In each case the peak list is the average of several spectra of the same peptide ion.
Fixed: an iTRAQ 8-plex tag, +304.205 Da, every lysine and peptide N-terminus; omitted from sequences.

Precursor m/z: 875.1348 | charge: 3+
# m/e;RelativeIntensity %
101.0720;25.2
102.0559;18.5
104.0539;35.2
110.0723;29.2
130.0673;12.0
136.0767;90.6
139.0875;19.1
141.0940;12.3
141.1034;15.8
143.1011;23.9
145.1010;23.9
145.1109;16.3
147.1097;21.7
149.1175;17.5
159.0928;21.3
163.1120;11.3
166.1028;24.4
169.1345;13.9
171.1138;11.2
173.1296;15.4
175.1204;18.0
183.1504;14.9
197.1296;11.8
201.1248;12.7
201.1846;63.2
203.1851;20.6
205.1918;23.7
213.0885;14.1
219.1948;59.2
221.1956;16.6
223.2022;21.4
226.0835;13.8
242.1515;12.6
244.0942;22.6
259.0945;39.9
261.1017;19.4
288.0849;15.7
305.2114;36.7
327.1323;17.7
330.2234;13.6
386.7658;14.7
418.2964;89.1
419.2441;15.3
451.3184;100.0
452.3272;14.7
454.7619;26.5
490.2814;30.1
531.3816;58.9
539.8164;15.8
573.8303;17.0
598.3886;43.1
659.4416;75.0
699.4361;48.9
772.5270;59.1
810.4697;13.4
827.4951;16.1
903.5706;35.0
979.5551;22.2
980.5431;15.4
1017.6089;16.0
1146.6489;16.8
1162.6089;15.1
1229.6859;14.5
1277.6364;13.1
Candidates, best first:
1) LIQLMNETVDGDYQTFK, probability 99%
Elemental formula: C103[13C]14H187N27[15N]2O36S; Share of listed intensity explained: 54%; Protein: Pyruvate dehydrogenase E1 component (aceE, P0AFG8); Location: 311-327; Species: Escherichia coli; Residues whose order the peaks leave open: T8-V9, G11-Y13
Peak labels: 101.0720 = Q immonium, 102.0559 = E immonium, 104.0539 = M immonium, 136.0767 = Y immonium, 173.1296 = int TV-CO, 201.1248 = int TV, 226.0835 = int NE-H2O, 242.1515 = int IQ, 244.0942 = int NE, 288.0849 = int DGD, 305.2114 = whole tag, 418.2964 = b1, 451.3184 = y1, 452.3272 = y1 iso1, 531.3816 = b2, 598.3886 = y2, 659.4416 = b3, 699.4361 = y3, 772.5270 = b4, 810.4697 = y4-NH3, 827.4951 = y4, 903.5706 = b5, 1017.6089 = b6, 1146.6489 = b7, 1162.6089 = y7, 1229.6859 = b8-H2O, 1277.6364 = y8

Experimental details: The analysed material came from Escherichia coli. Which fragmentation method? HCD.